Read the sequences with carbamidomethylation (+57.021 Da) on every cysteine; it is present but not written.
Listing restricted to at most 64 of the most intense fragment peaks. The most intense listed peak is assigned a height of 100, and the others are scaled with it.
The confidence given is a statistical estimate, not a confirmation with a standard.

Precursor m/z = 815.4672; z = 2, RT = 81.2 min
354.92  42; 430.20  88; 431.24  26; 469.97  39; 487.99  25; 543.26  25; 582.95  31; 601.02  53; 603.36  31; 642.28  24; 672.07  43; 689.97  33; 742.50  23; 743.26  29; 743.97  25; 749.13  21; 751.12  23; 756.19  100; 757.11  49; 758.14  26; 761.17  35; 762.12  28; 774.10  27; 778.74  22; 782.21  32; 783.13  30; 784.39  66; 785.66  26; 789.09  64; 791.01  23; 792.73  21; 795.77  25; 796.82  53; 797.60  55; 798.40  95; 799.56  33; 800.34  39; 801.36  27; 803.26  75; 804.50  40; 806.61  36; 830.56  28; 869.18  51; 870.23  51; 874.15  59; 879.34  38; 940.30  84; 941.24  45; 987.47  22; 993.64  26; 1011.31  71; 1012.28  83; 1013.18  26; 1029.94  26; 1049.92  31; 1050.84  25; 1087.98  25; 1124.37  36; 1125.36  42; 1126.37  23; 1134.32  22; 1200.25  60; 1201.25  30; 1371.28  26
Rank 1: EGM[Oxidation]ATLAALNVLGIIK, very high, 99%
Chemical formula: C72H128N18O22S
Share of listed intensity explained: 41%
Neutral mass: 1628.920 Da
Stretches of unproven order: G2-T5, G13-K16
Annotated peaks:
y4	430.20
y5 +L	543.26
y6 +V	642.28
y7 +N	756.19
y8 +L	869.18
y9 +A	940.30
y10 +A	1011.31
y11 +L	1124.37
y15^2	751.12
b7	689.97
b8 +A	761.17
b9 +L	874.15
b12 +NVL	1200.25
y3-H2O	354.92
b5-H2O	487.99
b6-H2O	601.02
b7-H2O	672.07
p-H2O^2	806.61
y4 M+1	431.24
y7 M+1	757.11
y9 M+1	941.24
b12 M+1	1201.25

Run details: The proteins were cleaved with trypsin. Peptides were fragmented with CID. Fragment masses are of low resolution, good to about 0.5 m/z.